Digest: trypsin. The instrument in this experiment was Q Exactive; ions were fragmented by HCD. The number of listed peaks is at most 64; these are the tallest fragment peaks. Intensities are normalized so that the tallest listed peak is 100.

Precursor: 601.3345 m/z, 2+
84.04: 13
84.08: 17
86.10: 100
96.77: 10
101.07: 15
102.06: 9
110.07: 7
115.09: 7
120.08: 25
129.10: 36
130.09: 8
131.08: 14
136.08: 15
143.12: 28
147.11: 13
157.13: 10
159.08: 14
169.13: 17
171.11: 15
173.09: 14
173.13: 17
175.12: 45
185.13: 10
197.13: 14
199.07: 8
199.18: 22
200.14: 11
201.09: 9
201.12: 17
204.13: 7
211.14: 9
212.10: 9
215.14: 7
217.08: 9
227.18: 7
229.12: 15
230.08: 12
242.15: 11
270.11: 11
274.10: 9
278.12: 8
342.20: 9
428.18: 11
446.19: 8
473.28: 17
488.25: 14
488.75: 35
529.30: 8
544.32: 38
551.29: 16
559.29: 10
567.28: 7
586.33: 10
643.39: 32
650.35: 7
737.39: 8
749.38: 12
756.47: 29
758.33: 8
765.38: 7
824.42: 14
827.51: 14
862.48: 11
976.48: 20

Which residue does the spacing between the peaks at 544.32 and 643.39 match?
The step is 99.07; valine (V) has residue mass 99.07 and matches it.

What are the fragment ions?
y(1) +R at 175.12; y(4) +AIN at 473.28; y(5) +A at 544.32; y(6) +V at 643.39; y(7) +L at 756.47; y(8) +A at 827.51; b(2) +SA at 159.08; b(5) +DTA at 446.19; b(5)-H2O at 428.18; a(2) at 131.08; internal VAA at 242.15; immonium L/I at 86.10

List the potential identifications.
SADTALVAAINR [90%]

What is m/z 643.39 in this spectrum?
m/z 643.39 is assigned as y(6), that is, the last 6 residues (VAAINR), charge 1+.